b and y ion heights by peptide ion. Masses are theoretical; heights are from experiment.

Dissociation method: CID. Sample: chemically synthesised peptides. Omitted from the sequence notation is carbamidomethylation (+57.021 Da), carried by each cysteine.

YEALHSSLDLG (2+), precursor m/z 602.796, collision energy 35
189.123 5 y2
293.113 9 b2
304.150 3 y3
364.150 3 b3
417.234 2 y4
451.224 2 b8 2+
456.743 1 y9 2+
477.234 3 b4
504.266 1 y5
508.738 51 b9 2+
521.264 3 y10 2+
565.280 100 b10 2+
591.298 3 y6
614.293 5 b5
701.325 3 b6
728.357 4 y7
788.357 4 b7
841.441 3 y8
901.441 17 b8
912.479 16 y9
1016.468 58 b9

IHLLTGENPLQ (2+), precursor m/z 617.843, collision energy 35
251.150 4 b2
260.160 6 y2
357.213 40 y3
364.234 9 b3
439.740 4 b8 2+
471.256 26 y4
477.318 13 b4
488.267 41 b9 2+
544.809 32 b10 2+
561.301 4 y10 2+
578.366 12 b5
600.299 24 y5
635.388 2 b6
657.320 12 y6
758.368 18 y7
764.430 28 b7
871.452 4 y8
878.473 80 b8
975.526 7 b9
984.536 4 y9
1088.610 100 b10

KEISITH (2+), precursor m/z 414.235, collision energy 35
156.077 57 y1
257.124 24 y2
258.145 9 b2
336.700 2 b6 2+
370.208 7 y3
371.229 14 b3
457.241 32 y4
458.261 9 b4
570.325 74 y5
571.345 32 b5
672.393 39 b6
699.367 100 y6

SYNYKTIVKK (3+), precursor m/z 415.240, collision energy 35
147.113 3 y1
187.642 2 y3 2+
244.184 4 y4 2+
251.103 13 b2
275.208 2 y2
294.708 5 y5 2+
328.656 3 b5 2+
358.755 3 y6 2+
365.146 3 b3
374.276 15 y3
379.179 2 b6 2+
435.721 2 b7 2+
440.287 12 y7 2+
487.360 5 y4
497.308 100 y8 2+
528.209 4 b4
549.303 3 b9 2+
578.840 19 y9 2+
588.408 7 y5
656.304 1 b5
716.503 2 y6
757.352 3 b6
969.504 1 b8

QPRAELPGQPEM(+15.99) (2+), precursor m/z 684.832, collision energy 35
392.149 100 y3
520.207 2 y4
537.788 4 b10 2+
582.299 10 b5
602.309 8 b11 2+
620.803 2 y11 2+
674.281 58 y6
695.383 40 b6
787.365 8 y7
977.516 60 b9
1074.569 4 b10
1203.612 4 b11

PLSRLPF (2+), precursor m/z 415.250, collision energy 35
166.086 2 y1
211.144 18 b2
263.139 17 y2
284.184 2 b5 2+
298.176 2 b3
332.711 15 b6 2+
366.724 2 y6 2+
376.223 3 y3
454.277 3 b4
532.324 3 y4
567.361 16 b5
619.356 100 y5
664.414 1 b6
732.440 19 y6

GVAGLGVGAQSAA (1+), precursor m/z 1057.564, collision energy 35
376.183 1 y4
398.240 3 b5
447.220 1 y5
455.261 4 b6
504.241 6 y6
554.330 12 b7
603.310 9 y7
611.351 6 b8
660.331 32 y8
682.388 18 b9
773.415 12 y9
810.447 44 b10
830.437 44 y10
897.479 42 b11
968.516 100 b12

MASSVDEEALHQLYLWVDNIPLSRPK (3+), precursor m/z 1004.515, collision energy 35
349.221 2 y6 2+
400.267 5 y3
462.785 4 y8 2+
476.217 2 b5
487.299 4 y4
520.298 3 y9 2+
569.833 4 y10 2+
585.758 1 b11 2+
591.244 2 b6
600.383 4 y5
649.788 4 b12 2+
662.872 10 y11 2+
697.436 100 y6
706.330 3 b13 2+
719.414 5 y12 2+
720.287 6 b7
787.861 7 b14 2+
800.946 3 y13 2+
810.520 9 y7
844.403 6 b15 2+
849.329 3 b8
857.488 4 y14 2+
920.367 6 b9
921.517 7 y15 2+
924.562 19 y8
937.443 63 b16 2+
986.977 16 b17 2+
990.047 28 y16 2+
1033.451 3 b10
1039.589 30 y9
1044.491 3 b18 2+
1046.589 15 y17 2+
1082.107 24 y18 2+
1101.512 8 b19 2+
1138.658 23 y10
1146.629 17 y19 2+
1158.054 29 b20 2+
1170.510 12 b11
1206.581 3 b21 2+
1211.150 24 y20 2+
1263.123 2 b22 2+
1268.663 66 y21 2+
1298.568 6 b12
1306.639 3 b23 2+
1318.198 19 y22 2+
1324.737 15 y11
1361.714 14 y23 2+
1384.689 8 b24 2+
1405.230 23 y24 2+
1411.652 9 b13
1433.216 2 b25 2+
1437.821 5 y12
1440.748 6 y25 2+
1574.716 9 b14
1600.885 3 y13
1687.800 13 b15
1842.027 1 y15
1873.879 5 b16
1972.947 2 b17

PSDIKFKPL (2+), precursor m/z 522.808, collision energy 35
185.092 8 b2
229.155 100 y2
271.153 2 b5 2+
300.119 43 b3
316.710 2 y5 2+
357.250 19 y3
373.252 13 y6 2+
408.734 22 b7 2+
413.203 38 b4
430.766 26 y7 2+
457.261 48 b8 2+
474.282 40 y8 2+
504.318 61 y4
541.298 22 b5
632.413 48 y5
688.366 37 b6
745.497 34 y6
816.461 76 b7
860.524 26 y7
913.514 2 b8
947.556 19 y8